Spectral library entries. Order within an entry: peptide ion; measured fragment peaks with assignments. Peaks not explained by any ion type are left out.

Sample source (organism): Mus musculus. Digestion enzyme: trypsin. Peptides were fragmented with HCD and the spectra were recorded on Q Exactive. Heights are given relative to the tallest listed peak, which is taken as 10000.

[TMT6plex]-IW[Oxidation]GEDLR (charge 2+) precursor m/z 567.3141
```text
288.203 , 10000 y2
230.171 , 3772 cleaved tag
175.119 , 3359 y1
846.421 , 2708 b5
343.255 , 1953 b1
315.260 , 1196 a1
271.177 , 1034 y2-17
158.093 , 1015 y1-17
545.330 , 724 b2
731.394 , 660 b4
112.087 , 405 R-17 immonium
602.353 , 402 b3
703.400 , 323 a4
791.368 , 314 y6
157.109 , 275 y1-18
260.103 , 257 internal W[Oxidation]G
403.230 , 167 y3
102.055 , 159 E immonium
504.173 , 155 internal W[Oxidation]GED
389.146 , 147 internal W[Oxidation]GE
302.099 , 113 internal GED
187.071 , 112 internal GE
```
Chance of being right: 90%

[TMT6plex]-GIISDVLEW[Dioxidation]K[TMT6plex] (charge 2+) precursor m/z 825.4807
```text
230.170 , 10000 cleaved tag
715.419 , 8701 b5
400.276 , 7334 b2
287.192 , 6157 b1
372.281 , 5718 a2
577.319 , 3367 y2-17
513.360 , 2754 b3
376.276 , 2620 y1
594.346 , 2620 y2
814.488 , 2094 b6
935.541 , 1971 y5
836.471 , 1781 y4
723.388 , 1555 y3
1137.599 , 1548 y7
927.573 , 1425 b7
259.197 , 1365 a1
600.393 , 1208 b4
485.365 , 1053 a3
1056.615 , 1052 b8
1250.686 , 755 y8
1050.569 , 544 y6
816.480 , 442 prec-18(2+)
786.493 , 375 a6
697.407 , 373 b5-18
705.378 , 364 y3-18
572.399 , 332 a4
302.135 , 278 internal SDV
1275.682 , 272 b9+i
899.577 , 230 a7
1274.681 , 208 b9
```
Chance of being right: 90%

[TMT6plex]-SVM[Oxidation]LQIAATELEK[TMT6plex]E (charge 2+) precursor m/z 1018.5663
```text
230.171 , 10000 cleaved tag
317.203 , 5532 b1
740.451 , 4604 b5-64
416.271 , 4312 b2
499.308 , 4041 b3-64
388.276 , 3901 a2
986.573 , 3796 prec-64(2+)
505.319 , 3760 y2
1119.610 , 2456 y8
612.392 , 2313 b4-64
853.535 , 1960 b6-64
289.208 , 1785 a1
1048.573 , 1742 y7
747.447 , 1648 y4
924.573 , 1494 b7-64
634.362 , 1421 y3
563.307 , 1246 b3
977.536 , 1089 y6
1232.699 , 1054 y9
804.452 , 1027 b5
876.490 , 1010 y5
995.608 , 875 b8-64
398.260 , 636 b2-18
676.393 , 517 b4
487.309 , 493 y2-18
1556.871 , 468 y12-64
1360.751 , 425 y10
917.531 , 395 b6
648.393 , 351 a4
1096.655 , 345 b9-64
1343.720 , 321 y10-17
```
Chance of being right: 90%